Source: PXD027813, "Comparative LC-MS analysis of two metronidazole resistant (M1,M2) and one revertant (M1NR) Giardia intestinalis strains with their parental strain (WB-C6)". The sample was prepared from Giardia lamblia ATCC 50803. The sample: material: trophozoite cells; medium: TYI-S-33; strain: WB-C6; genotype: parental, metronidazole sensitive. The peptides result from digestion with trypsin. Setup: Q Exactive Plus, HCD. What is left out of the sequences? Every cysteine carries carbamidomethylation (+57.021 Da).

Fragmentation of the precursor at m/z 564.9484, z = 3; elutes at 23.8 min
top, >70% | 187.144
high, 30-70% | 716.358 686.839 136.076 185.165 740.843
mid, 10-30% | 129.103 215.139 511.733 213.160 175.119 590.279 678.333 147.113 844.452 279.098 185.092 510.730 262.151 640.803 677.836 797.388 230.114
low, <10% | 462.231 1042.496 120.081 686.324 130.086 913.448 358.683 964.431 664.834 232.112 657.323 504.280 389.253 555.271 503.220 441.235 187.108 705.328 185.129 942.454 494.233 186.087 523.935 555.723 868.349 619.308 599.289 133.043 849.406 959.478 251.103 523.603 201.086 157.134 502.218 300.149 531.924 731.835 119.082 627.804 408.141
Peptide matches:
#1 VLAETHENLSHAESR (99%)
Modifications: none
Molecular formula: C70H113N23O26
Theoretical neutral mass: 1691.8227 Da
Precursor mass error: +0.4 ppm
Intensity explained: 28%
Cleavages seen: 12 of 14
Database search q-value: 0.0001
Protein match: Ankyrin repeat protein 3 (GL50803_0040831, A0A644EZ15)
Neutral mass: 1691.823 Da
Order not shown by the fragments: N8-L9, A12-E13
Fragment ions: a2 at 185.17, y13²⁺ at 740.84, b2 at 213.16, y1 at 175.12, y10²⁺ at 590.28, y2 at 262.15, y11²⁺ at 640.80, y14²⁺ at 797.39, y4 at 462.23, y9 at 1042.50, y6 at 686.32, y8 at 913.45, y12²⁺ at 705.33, y13³⁺ at 494.23, y5 at 599.29, y5²⁺ at 300.15, y14³⁺ at 531.92, y13-H2O²⁺ at 731.84